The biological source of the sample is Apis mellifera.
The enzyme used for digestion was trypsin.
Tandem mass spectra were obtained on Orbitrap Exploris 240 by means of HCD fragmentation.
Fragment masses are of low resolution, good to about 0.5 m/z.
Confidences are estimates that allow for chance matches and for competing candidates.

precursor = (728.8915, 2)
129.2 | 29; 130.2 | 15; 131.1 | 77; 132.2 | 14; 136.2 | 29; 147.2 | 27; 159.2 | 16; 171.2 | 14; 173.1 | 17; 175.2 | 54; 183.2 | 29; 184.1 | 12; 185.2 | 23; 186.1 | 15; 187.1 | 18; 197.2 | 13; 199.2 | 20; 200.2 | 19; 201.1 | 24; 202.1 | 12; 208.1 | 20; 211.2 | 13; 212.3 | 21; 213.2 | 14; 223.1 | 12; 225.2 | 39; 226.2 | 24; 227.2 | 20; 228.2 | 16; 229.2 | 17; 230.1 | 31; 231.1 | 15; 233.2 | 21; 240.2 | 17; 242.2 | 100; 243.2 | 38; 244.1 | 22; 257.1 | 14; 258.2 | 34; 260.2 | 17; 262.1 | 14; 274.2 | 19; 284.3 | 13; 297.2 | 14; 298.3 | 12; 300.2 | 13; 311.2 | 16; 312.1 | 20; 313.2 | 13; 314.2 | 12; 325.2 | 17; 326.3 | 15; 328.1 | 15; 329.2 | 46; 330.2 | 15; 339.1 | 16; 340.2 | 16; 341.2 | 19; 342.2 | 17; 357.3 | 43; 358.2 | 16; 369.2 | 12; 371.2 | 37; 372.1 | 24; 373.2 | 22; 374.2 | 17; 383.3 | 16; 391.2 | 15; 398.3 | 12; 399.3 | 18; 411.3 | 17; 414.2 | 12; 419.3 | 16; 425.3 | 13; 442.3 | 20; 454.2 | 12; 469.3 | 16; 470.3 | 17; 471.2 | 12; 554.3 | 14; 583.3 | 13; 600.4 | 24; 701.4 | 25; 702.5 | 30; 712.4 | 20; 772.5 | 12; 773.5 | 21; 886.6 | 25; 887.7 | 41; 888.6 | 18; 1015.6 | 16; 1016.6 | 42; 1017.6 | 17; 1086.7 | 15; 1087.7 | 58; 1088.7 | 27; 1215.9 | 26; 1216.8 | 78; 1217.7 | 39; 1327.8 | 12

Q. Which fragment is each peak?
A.
175.2 → y1
274.2 → y2
600.4 → y5
701.4 → y6
772.5 → y7
886.6 → y8
1015.6 → y9
1086.7 → y10
242.2 → b2
371.2 → b3
442.3 → b4
469.3 → y4-NH3
225.2 → b2-NH3
425.3 → b4-NH3
554.3 → b5-NH3
414.2 → a4

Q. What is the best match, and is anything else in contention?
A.
* LQEAENATNLVVR (0.99)

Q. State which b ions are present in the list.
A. b2, b3 and b4.

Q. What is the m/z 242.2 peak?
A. m/z 242.2 corresponds to b2, i.e. the first 2 residues (LQ), charge 1+.

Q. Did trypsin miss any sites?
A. Zero missed sites.

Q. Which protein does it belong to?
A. Heparan-alpha-glucosaminide N-acetyltransferase isoform X1 (551314, A0A7M7R9F8), residues 163 to 175.